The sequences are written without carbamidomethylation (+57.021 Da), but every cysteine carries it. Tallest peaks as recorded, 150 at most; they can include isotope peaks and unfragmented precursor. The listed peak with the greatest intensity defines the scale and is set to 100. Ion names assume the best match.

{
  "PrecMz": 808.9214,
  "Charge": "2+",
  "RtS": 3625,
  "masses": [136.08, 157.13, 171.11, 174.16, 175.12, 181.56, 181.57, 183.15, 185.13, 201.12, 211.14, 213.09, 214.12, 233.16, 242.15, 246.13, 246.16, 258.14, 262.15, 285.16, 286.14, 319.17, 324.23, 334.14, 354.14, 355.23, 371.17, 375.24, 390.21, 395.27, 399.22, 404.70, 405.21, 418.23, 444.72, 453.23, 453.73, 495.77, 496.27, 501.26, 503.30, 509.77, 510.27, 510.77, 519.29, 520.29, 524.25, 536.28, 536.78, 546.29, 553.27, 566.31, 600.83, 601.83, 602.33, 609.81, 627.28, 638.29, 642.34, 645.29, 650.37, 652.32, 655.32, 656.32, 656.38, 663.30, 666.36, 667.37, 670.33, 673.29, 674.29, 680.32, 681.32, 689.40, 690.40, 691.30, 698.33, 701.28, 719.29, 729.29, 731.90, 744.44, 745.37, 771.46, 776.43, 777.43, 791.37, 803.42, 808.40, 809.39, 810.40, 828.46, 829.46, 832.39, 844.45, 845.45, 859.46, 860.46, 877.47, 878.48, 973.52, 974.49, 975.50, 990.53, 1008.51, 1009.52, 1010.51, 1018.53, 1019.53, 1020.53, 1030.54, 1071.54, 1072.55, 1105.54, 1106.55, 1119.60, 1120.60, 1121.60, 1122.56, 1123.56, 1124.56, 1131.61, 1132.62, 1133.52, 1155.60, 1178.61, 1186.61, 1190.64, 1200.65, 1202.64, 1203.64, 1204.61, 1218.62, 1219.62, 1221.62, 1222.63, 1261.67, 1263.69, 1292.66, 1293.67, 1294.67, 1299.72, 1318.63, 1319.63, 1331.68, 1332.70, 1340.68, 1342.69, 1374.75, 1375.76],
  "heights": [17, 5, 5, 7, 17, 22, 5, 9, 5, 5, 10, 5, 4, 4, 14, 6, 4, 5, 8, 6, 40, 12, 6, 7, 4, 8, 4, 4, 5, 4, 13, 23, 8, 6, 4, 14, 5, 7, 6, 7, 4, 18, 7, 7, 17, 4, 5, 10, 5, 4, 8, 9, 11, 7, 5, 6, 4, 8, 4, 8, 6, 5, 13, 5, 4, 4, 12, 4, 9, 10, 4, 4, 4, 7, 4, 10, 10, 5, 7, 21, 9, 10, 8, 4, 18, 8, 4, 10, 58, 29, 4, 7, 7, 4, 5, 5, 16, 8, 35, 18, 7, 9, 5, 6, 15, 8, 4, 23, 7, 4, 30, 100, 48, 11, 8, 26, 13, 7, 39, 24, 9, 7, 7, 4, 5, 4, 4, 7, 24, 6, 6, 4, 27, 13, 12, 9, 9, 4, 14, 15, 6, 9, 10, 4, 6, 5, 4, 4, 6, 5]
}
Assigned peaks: 175.12 is y1 +R; 390.21 is y3 +TN; 503.30 is y4 +I; 744.44 is y6 +AK[Acetyl]; 859.46 is y7 +D; 974.49 is y8 +D; 1071.54 is y9 +P; 536.28 is y9++; 1218.62 is y10 +F; 609.81 is y10++; 286.14 is b3 +ADV; 399.22 is b4 +L; 546.29 is b5 +F; 656.38 is y5-NH3; 258.14 is a3; 355.23 is internal AK[Acetyl]I; 536.78 is y9++ isotope; 860.46 is y7 isotope; 975.50 is y8 isotope; 1072.55 is y9 isotope; 1219.62 is y10 isotope
Proposed sequence: ADVLFPDDAK[Acetyl]ITNR (prob. 0.99)
Mods: acetylation on K10; Elemental formula: C71H113N19O24; Theoretical neutral mass: 1615.8206 Da; Matched intensity: 23%; Bonds covered: 9 of 13; Source protein: Probable ATP-dependent RNA helicase DHR1 (ECM16, Q04217); Organism: Saccharomyces cerevisiae; Residues the ladder does not order: A1-V3, A9-K10, T12-N13

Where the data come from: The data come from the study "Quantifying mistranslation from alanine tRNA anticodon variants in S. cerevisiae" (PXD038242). Sample origin: Saccharomyces cerevisiae. Sample conditions: material: cells; medium: medium lacking leucine and uracil. Proteins were digested with trypsin. Acquired on Orbitrap Eclipse with HCD.